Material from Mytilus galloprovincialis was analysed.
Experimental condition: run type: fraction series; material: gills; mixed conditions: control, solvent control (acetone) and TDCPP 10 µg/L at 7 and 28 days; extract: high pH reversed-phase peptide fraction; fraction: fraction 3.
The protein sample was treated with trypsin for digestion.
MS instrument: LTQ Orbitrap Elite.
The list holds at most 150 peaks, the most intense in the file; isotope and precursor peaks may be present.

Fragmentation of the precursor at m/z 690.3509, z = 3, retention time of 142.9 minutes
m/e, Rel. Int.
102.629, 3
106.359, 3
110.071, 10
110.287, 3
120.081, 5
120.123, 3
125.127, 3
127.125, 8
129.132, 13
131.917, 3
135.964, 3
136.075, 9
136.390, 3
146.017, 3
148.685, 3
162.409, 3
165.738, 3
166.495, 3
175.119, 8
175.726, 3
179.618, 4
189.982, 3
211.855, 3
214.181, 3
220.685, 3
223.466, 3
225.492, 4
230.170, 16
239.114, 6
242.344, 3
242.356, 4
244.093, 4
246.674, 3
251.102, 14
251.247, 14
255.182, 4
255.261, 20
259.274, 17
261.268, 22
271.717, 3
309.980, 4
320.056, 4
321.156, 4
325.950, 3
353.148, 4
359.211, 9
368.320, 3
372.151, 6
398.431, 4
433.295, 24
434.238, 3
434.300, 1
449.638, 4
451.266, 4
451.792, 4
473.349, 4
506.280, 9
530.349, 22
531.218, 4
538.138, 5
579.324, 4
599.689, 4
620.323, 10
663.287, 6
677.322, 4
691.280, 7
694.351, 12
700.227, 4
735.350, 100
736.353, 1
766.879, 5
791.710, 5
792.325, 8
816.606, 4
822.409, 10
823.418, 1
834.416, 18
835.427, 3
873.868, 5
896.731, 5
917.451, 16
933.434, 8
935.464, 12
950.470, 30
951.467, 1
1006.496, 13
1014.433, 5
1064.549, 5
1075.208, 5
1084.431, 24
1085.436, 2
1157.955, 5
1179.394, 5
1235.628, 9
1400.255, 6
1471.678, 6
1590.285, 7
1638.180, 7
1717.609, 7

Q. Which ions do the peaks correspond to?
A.
- y1 +R, 175.12
- y3 +LY, 451.27
- y4 +Q, 579.32
- y5 +D, 694.35
- y6 +Q, 822.41
- y7 +Q, 950.47
- y10 +TAL, 1235.63
- b1 +[TMT6plex]-E, 359.21
- b2 +F, 506.28
- b3 +N, 620.32
- b4 +D, 735.35
- b5 +V, 834.42
- b6 +T, 935.46
- b7 +A, 1006.50
- y2-NH3, 321.16
- y3-NH3, 434.24
- y5-NH3, 677.32
- y7-NH3, 933.43
- b6-H2O, 917.45
- int(QD), 244.09
- int(QQD), 372.15
- imm F, 120.08
- imm Y, 136.08
- cleaved tag, 230.17
- tag reporter, 127.13
- tag reporter, 129.13
- b4 isotope, 736.35
- y6 isotope, 823.42
- y7 isotope, 951.47

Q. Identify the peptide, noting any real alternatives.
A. [TMT6plex]-EFNDVTALQQDQLYR
Certainty: very likely, 90%

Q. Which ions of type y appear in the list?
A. y1, y3, y4, y5, y6, y7 and y10.

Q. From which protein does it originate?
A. Cilia- and flagella-associated protein 43 (MGAL_10B058930, A0A8B6DYY6), residues 1351 to 1365; the same sequence is also encoded elsewhere (other genes: 1).